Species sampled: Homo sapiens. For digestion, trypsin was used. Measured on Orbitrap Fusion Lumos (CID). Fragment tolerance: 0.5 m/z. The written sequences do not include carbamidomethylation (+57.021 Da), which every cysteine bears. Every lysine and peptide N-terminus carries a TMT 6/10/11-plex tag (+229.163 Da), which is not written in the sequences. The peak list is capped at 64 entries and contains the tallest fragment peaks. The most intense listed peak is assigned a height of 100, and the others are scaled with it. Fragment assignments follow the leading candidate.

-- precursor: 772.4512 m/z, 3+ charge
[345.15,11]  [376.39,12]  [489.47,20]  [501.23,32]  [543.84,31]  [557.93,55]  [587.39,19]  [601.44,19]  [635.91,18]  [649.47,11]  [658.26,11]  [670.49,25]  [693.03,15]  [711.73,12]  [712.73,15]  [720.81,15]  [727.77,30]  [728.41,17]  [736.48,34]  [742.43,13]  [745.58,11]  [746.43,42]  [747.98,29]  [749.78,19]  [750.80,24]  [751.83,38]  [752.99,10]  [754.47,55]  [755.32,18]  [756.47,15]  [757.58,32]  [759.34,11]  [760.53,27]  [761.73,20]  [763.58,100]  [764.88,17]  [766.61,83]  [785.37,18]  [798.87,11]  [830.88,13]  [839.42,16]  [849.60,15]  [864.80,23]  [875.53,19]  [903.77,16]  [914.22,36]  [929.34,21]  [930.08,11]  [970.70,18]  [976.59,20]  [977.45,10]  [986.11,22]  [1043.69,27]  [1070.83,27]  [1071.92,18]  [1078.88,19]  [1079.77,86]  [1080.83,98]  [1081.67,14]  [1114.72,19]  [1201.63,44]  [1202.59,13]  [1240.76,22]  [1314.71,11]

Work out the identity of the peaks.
{"precursor-H2O+++": 766.61, "b6++": 557.93, "y8": 1201.63, "y4": 746.43, "b12++": 914.22, "b5++": 501.23, "b8++": 670.49, "y13++": 986.11, "y6": 976.59, "y2": 489.47, "b6": 1114.72, "y5": 875.53, "b3": 587.39, "y8++ or y3-NH3": 601.44, "b10++": 785.37, "b13++": 970.70, "y4-H2O": 728.41, "b9++": 720.81, "b11++": 849.60, "y8 13C": 1202.59, "y1": 376.39, "b1": 345.15, "y9": 1314.71, "y6 13C": 977.45}

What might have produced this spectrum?
DIEGKLPQTEQELK - 99%

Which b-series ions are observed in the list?
b1, b3, b5, b6, b8, b9, b10, b11, b12 and b13.

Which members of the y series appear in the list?
y1, y2, y4, y5, y6, y8, y9 and y13.